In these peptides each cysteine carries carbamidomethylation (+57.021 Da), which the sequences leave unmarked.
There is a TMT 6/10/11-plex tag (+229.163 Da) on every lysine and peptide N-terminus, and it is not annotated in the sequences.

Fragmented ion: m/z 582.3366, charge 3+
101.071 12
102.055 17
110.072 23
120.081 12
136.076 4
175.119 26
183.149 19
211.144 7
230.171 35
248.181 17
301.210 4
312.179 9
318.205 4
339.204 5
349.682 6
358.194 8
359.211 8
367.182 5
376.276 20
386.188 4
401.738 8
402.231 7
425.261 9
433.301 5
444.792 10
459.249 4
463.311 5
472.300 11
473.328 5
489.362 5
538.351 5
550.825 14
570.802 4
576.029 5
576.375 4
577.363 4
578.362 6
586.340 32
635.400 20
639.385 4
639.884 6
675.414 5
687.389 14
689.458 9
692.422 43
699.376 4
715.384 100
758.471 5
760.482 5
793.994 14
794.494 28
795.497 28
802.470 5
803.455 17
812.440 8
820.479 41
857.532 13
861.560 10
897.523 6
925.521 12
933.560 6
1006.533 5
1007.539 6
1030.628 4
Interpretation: ELNEPIQGPLLHR, probability 99%
PTMs: only the fixed ones
Monoisotopic mass: 1743.9835 Da
Error: +2.6 ppm
Matched intensity: 62%
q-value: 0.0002
Protein's organism: Rattus norvegicus
Residues whose order the peaks leave open: none
What each peak is: [(101.071, "imm(Q)"), (102.055, "imm(E)"), (110.072, "imm(H)"), (175.119, "y1"), (183.149, "internal PI-28"), (211.144, "internal PI"), (230.171, "cleaved tag"), (312.179, "y2"), (318.205, "y5^2+"), (339.204, "internal PIQ"), (359.211, "b1"), (402.231, "y7-17^2+"), (425.261, "y3"), (472.300, "b2"), (538.351, "y4"), (586.340, "b3"), (635.400, "y5"), (687.389, "a4"), (692.422, "y6"), (715.384, "b4"), (803.455, "y7-17"), (812.440, "b5"), (820.479, "y7"), (897.523, "a6"), (925.521, "b6"), (933.560, "y8"), (1030.628, "y9")]

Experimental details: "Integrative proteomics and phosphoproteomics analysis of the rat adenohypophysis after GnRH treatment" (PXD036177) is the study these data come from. Sample organism: Rattus norvegicus. Sample details: material: adenohypophysis; multiplexed conditions: negative control and GnRH (gonadorelin) treated. Protease used: trypsin. Tandem mass spectra were obtained on Q Exactive HF by means of HCD fragmentation.